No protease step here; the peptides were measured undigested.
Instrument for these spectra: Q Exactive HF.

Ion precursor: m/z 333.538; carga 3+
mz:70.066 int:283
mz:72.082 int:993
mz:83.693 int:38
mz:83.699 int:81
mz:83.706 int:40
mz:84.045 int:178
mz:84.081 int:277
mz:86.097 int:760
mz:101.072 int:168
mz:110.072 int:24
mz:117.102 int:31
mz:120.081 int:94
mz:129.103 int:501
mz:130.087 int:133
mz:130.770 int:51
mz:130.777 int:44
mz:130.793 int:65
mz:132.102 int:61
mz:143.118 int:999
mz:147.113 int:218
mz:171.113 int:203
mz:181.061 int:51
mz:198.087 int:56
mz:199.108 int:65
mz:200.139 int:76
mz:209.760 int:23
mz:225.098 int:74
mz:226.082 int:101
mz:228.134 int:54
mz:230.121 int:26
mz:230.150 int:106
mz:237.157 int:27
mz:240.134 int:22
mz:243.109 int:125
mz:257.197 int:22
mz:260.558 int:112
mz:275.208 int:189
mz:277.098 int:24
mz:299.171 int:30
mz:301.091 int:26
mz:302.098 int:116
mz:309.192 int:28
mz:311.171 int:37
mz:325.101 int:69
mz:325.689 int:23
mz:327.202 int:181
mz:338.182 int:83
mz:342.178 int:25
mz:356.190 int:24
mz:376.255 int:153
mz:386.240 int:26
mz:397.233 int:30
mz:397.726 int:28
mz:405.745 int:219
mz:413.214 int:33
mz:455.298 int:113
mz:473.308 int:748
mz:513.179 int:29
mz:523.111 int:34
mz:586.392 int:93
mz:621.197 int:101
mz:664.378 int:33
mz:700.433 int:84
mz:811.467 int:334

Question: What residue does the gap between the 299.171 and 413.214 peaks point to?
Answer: The gap equals 114.043 and corresponds to asparagine (N), which has a residue mass of 114.043.

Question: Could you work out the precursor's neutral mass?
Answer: Subtract 1.00728 from the m/z and multiply the result by 3: 997.592 Da.

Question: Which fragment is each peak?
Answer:
immonium P 70.066
immonium V 72.082
immonium Q-NH3 84.045
immonium K-NH3 84.081
immonium L/I 86.097
immonium Q 101.072
y1-H2O 129.103
y1-NH3 130.087
a2 143.118
y1 147.113
b2 171.113
internal PT 199.108
internal VQ-CO 200.139
internal VQ 228.134
internal TK 230.150
y4++ 237.157
internal QN 243.109
y2-H2O 257.197
y2 275.208
b3 299.171
internal PTK-H2O 309.192
internal PTK 327.202
internal VQN 342.178
internal QNL 356.190
y3 376.255
y7-H2O++ 405.745
b4 413.214
y4-H2O 455.298
y4 473.308
y5 586.392
y6 700.433
y7-NH3 811.467

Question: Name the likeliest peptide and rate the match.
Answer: AVQNLPTKK - almost certain, 99%

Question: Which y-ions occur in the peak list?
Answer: y1, y2, y3, y4, y5 and y6.